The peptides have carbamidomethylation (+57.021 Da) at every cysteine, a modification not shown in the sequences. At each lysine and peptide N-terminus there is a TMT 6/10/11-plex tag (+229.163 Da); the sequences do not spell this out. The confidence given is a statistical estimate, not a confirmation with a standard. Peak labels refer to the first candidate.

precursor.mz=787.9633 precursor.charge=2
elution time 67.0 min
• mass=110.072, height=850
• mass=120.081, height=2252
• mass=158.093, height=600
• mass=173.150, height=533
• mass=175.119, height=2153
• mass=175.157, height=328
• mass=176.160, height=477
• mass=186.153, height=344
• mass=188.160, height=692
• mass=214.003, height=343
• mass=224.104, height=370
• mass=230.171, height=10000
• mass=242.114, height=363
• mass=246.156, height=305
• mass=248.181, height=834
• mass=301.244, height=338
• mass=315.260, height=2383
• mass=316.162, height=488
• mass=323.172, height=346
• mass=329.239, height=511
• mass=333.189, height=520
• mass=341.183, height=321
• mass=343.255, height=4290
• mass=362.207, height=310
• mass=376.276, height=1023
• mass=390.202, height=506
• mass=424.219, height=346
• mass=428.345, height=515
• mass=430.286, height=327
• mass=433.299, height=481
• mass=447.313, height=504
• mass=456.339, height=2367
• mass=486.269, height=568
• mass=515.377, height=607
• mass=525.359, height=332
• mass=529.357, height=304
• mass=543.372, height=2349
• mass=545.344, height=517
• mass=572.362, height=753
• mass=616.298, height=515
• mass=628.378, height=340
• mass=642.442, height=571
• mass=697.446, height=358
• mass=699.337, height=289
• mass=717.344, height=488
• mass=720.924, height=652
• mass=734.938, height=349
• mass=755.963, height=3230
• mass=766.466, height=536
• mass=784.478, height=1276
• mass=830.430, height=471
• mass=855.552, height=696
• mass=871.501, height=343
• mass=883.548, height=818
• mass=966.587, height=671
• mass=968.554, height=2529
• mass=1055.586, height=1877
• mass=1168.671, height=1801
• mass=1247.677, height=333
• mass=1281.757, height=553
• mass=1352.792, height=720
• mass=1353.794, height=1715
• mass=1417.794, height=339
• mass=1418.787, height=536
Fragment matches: [(230.171, "intact tag"), (343.255, "b1"), (755.963, "prec-CH4SO++"), (968.554, "y10-CH4SO"), (315.260, "a1"), (456.339, "b2"), (543.372, "b3"), (175.119, "y1"), (1055.586, "y11-CH4SO"), (1168.671, "y12-CH4SO"), (784.478, "b6"), (883.548, "b7"), (855.552, "a7"), (966.587, "b8-CH4SO"), (515.377, "a3"), (158.093, "y1-NH3"), (766.466, "b6-H2O"), (333.189, "y3"), (545.344, "y5"), (428.345, "a2"), (316.162, "y3-NH3"), (224.104, "int(SPG-H2O)"), (242.114, "int(SPG)"), (697.446, "b5"), (871.501, "y9-CH4SO"), (628.378, "y6-CH4SO"), (525.359, "b3-H2O"), (341.183, "int(PGSV)"), (246.156, "y2")]
Assignment: LLSPGSVM(ox)LVSAR [firm]
Mods: oxidation on M8; Elemental formula: C66[13C]4H124N17[15N]O20S; Mass error: +3.5 ppm; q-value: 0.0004; Order taken from the database: P4-G5, L9-V10

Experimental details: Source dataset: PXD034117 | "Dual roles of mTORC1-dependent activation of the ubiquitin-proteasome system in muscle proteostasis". The analysed material came from Mus musculus. The sample: material: skeletal muscle. enzyme=trypsin. Spectra from Q Exactive HF.